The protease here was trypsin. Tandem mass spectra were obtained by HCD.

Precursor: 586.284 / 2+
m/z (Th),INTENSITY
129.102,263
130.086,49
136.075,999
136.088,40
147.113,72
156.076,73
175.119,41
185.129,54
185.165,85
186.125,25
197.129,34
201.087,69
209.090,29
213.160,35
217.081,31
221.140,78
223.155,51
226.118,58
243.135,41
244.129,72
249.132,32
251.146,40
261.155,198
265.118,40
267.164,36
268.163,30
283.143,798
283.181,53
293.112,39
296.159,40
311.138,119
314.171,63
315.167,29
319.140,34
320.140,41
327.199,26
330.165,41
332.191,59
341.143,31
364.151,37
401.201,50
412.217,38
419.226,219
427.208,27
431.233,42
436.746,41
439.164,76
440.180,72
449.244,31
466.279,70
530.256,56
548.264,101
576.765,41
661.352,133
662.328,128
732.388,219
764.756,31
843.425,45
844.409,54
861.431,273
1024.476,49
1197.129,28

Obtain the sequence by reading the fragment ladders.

Since the precursor at m/z 586.284 has charge 2+, its neutral mass is 1170.553 Da.

The y series is read from the C-terminus and starts from water plus a proton (19.018):
y1 147.113: +128.095 = K
y2 261.155: +114.042 = N
y3 332.191: +71.036 = A
y4 419.226: +87.035 = S
y5 548.264: +129.038 = E
y6 661.352: +113.088 = L/I
y7 732.388: +71.036 = A
y8 861.431: +129.043 = E
y9 1024.476: +163.045 = Y
Between the last y ion and the whole peptide (MH+): 147.08 = F

b series from the N-terminal end, starting value H+ (1.007):
b2 311.138: +310.131 = tentatively F + Y, order unknown
b3 440.180: +129.042 = E

matched_peptide = FYEALESANK; calculated_mass = 1170.556 Da. These steps cannot tell L from I.

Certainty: 0.99
Peak assignments: 129.102 -> y1-H2O | 130.086 -> y1-NH3 | 136.075 -> imm. Y | 147.113 -> y1 | 185.129 -> int. AL | 201.087 -> int. EA | 217.081 -> int. ES | 243.135 -> int. LE | 244.129 -> y2-NH3 | 261.155 -> y2 | 265.118 -> int. YE-CO | 283.143 -> a2 | 293.112 -> int. YE | 296.159 -> int. EAL-H2O | 311.138 -> b2 | 314.171 -> int. EAL | 315.167 -> y3-NH3 | 330.165 -> int. LES | 332.191 -> y3 | 364.151 -> int. YEA | 401.201 -> int. ALES | 419.226 -> y4 | 440.180 -> b3 | 530.256 -> y5-H2O | 548.264 -> y5 | 661.352 -> y6 | 732.388 -> y7 | 843.425 -> y8-H2O | 844.409 -> y8-NH3 | 861.431 -> y8 | 1024.476 -> y9